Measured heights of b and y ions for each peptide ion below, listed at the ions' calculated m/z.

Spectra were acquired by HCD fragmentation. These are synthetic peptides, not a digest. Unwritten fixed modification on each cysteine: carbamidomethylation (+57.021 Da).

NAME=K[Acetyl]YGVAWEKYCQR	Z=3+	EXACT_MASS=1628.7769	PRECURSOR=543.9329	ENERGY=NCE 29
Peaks
  175.119:20 [y1]
  313.639:10 [y4++]
  334.176:80 [b2]
  377.687:40 [y5++]
  391.198:50 [b3]
  463.208:60 [y3]
  490.266:20 [b4]
  535.248:110 [y7++]
  561.303:20 [b5]
  570.766:230 [y8++]
  620.301:70 [y9++]
  626.271:180 [y4]
  648.811:999 [y10++]
  730.343:480 [y11++]
  747.382:20 [b6]
  754.366:120 [y5]
  876.425:10 [b7]
  883.409:120 [y6]
  1069.488:60 [y7]
  1140.526:40 [y8]

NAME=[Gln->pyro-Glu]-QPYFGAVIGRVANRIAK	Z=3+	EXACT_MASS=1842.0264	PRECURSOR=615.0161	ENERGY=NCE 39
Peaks
  147.113:30 [y1]
  209.092:210 [b2]
  218.150:30 [y2]
  331.234:10 [y3]
  372.155:40 [b3]
  464.296:10 [y8++]
  492.807:80 [y9++]
  519.224:30 [b4]
  549.349:120 [y10++]
  576.245:70 [b5]
  601.378:10 [y5]
  634.401:150 [y12++]
  647.282:10 [b6]
  662.912:999 [y13++]
  736.446:340 [y14++]
  771.484:30 [y7]
  817.978:150 [y15++]

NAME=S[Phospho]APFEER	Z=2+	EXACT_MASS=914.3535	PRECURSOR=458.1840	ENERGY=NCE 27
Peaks
  175.119:20 [y1]
  304.162:50 [y2]
  339.166:999 [y5++]
  374.685:20 [y6++]
  433.204:60 [y3]
  580.273:280 [y4]
  677.325:320 [y5]
  748.362:20 [y6]

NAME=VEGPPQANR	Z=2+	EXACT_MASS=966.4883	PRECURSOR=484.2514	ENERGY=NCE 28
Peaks
  175.119:20 [y1]
  229.118:420 [b2]
  286.140:70 [b3]
  289.162:40 [y2]
  293.159:70 [y5++]
  341.685:480 [y6++]
  360.199:90 [y3]
  370.196:480 [y7++]
  383.193:20 [b4]
  434.717:70 [y8++]
  488.258:50 [y4]
  585.310:460 [y5]
  682.363:130 [y6]
  739.385:999 [y7]
  868.427:120 [y8]

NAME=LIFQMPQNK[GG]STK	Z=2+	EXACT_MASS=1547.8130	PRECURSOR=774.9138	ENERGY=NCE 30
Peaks
  147.113:20 [y1]
  227.175:230 [b2]
  248.160:10 [y2]
  335.193:20 [y3]
  374.244:50 [b3]
  458.746:80 [y7++]
  502.302:80 [b4]
  524.266:60 [y8++]
  577.330:30 [y4]
  633.343:60 [b5]
  661.830:120 [y10++]
  691.373:60 [y5]
  718.372:20 [y11++]
  819.432:30 [y6]
  916.485:999 [y7]
  1047.525:330 [y8]
  1175.584:80 [y9]
  1322.652:130 [y10]

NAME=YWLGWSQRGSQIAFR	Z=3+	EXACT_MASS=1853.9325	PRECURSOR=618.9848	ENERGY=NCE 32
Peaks
  175.119:30 [y1]
  350.150:200 [b2]
  393.224:10 [y3]
  531.794:10 [y9++]
  575.310:90 [y10++]
  668.349:80 [y11++]
  696.860:629 [y12++]
  753.402:999 [y13++]
  778.421:20 [y7]
  846.442:130 [y14++]

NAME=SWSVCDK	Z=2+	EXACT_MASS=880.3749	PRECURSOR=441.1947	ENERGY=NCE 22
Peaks
  262.140:10 [y2]
  274.119:330 [b2]
  361.151:20 [b3]
  397.679:40 [y6++]
  422.170:70 [y3]
  521.239:60 [y4]
  608.271:999 [y5]
  794.350:20 [y6]

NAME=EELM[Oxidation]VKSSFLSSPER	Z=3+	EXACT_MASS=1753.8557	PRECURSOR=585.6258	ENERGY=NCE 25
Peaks
  175.119:30 [y1]
  201.111:40 [y3++]
  244.627:30 [y4++]
  259.092:60 [b2]
  288.143:50 [y5++]
  344.685:50 [y6++]
  401.214:240 [y3]
  418.219:20 [y7++]
  488.246:250 [y4]
  519.212:10 [b4]
  534.258:10 [b9++]
  569.299:80 [y10++]
  575.278:999 [y5]
  618.280:30 [b5]
  618.833:80 [y11++]
  688.362:240 [y6]
  692.350:130 [y12++]
  748.893:200 [y13++]
  835.431:40 [y7]
  920.439:30 [b8]
  1009.495:10 [y9]
  1067.508:80 [b9]